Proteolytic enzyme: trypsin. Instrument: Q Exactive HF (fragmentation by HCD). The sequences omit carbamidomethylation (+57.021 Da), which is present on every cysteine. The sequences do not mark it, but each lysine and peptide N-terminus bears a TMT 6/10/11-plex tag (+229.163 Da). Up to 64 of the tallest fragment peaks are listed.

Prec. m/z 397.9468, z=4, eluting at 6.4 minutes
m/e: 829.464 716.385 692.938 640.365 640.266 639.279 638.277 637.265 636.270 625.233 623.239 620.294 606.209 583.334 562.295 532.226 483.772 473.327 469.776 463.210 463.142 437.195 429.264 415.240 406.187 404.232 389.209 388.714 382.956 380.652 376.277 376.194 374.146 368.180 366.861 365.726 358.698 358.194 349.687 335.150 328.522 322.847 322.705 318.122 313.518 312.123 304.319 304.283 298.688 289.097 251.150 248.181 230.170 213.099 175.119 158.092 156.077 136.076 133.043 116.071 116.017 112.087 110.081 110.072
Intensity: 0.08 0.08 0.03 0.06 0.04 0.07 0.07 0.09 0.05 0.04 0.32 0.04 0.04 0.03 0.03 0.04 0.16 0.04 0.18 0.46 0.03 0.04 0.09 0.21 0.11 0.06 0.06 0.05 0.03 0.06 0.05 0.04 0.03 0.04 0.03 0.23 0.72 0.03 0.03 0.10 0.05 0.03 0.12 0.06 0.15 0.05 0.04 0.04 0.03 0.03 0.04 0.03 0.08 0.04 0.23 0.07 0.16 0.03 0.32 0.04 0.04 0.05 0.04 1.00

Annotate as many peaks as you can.
H immonium at 110.072, R-NH3 immonium at 112.087, C(cam) immonium at 133.043, y(1)-NH3 at 158.092, y(1) at 175.119, cleaved tag at 230.170, int LH at 251.150, int CGA at 289.097, y(5)²⁺ at 312.123, y(2)-NH3 at 318.122, b(6)³⁺ at 322.847, y(2) at 335.150, b(4)²⁺ at 358.698, b(7)³⁺ at 376.194, y(6)²⁺ at 380.652, y(3) at 406.187, b(5)²⁺ at 415.240, y(7)²⁺ at 437.195, y(4) at 463.210, b(6)²⁺ at 483.772, y(5)-NH3 at 606.209, y(5) at 623.239, b(4) at 716.385, b(5) at 829.464

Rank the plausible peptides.
RSQDLHCGACR, 0.99